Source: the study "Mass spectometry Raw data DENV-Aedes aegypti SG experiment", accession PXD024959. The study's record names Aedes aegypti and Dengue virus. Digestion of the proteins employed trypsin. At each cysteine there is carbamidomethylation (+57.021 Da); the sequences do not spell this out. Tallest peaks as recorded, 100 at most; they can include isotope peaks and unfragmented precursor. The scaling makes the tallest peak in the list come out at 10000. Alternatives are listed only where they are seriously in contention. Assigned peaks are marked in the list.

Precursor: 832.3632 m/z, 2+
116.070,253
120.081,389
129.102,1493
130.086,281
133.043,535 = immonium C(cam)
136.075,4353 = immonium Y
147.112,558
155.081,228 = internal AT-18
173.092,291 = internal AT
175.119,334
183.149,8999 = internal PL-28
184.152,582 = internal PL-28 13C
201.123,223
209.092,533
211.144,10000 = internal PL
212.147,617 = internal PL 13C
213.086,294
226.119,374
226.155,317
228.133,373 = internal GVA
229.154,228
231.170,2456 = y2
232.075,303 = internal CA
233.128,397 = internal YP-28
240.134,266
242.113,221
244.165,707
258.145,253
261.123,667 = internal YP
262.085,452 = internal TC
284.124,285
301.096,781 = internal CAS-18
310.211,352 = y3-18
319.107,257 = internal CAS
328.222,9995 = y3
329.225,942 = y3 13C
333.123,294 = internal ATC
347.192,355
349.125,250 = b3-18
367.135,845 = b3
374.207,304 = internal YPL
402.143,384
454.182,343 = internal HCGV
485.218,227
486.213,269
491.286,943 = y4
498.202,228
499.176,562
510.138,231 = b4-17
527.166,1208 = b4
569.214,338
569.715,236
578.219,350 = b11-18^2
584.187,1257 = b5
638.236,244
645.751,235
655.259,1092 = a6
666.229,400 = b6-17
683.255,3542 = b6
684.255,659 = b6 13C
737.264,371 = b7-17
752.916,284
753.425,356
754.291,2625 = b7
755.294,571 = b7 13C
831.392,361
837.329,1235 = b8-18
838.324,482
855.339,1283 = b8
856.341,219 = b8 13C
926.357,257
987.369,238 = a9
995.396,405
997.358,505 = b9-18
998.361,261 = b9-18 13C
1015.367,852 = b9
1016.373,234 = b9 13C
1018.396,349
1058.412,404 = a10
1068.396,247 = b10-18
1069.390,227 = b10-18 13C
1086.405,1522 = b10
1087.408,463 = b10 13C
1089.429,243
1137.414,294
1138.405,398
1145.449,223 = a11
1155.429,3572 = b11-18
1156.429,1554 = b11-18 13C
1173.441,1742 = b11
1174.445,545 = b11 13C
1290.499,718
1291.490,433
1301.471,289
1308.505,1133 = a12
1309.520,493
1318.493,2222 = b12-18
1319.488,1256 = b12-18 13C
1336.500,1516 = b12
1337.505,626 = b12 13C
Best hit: DNHCGVATCASYPLV
ID confidence: confident, 99%
PTMs: only the fixed ones
Theoretical neutral mass: 1662.7130 Da
Precursor mass error: -0.7 ppm
Explained intensity: 84%
Backbone bonds with an ion: 11 of 14
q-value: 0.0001
Measured neutral mass: 1662.712 Da